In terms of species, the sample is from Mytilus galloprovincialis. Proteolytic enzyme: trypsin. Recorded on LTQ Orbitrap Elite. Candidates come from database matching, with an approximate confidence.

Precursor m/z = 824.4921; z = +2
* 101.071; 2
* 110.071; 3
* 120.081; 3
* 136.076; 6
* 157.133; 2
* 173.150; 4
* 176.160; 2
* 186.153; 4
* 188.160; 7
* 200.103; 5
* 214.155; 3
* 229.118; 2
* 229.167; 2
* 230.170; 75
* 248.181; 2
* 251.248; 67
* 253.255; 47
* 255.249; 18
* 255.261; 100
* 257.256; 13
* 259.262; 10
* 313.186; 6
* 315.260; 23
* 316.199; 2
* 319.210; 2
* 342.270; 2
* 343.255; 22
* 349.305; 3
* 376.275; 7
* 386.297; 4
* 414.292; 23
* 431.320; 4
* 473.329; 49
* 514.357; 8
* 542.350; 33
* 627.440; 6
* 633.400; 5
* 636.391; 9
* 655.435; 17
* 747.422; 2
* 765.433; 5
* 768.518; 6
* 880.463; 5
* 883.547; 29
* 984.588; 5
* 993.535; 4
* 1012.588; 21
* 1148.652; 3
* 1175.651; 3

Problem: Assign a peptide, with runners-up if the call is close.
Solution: (+229.16)-IAQLLDEYPK(+229.16) (99%)

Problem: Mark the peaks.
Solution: {"101.071": "immonium Q", "136.076": "immonium Y", "200.103": "int AQ", "229.118": "int LD", "230.170": "whole tag", "313.186": "int AQL", "315.260": "a1", "343.255": "b1", "376.275": "y1", "386.297": "a2", "414.292": "b2", "473.329": "y2", "514.357": "a3", "542.350": "b3", "627.440": "a4", "636.391": "y3", "655.435": "b4", "747.422": "y4-H2O", "765.433": "y4", "768.518": "b5", "880.463": "y5", "883.547": "b6", "984.588": "a7", "1012.588": "b7", "1175.651": "b8"}

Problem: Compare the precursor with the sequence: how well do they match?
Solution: The m/z should be 824.4897 in theory, so the error is +2.9 ppm.

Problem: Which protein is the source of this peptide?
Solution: 60S acidic ribosomal protein P0 (p0, B6ZCB2), residues 17 to 26; number of other genes with the same peptide: 1.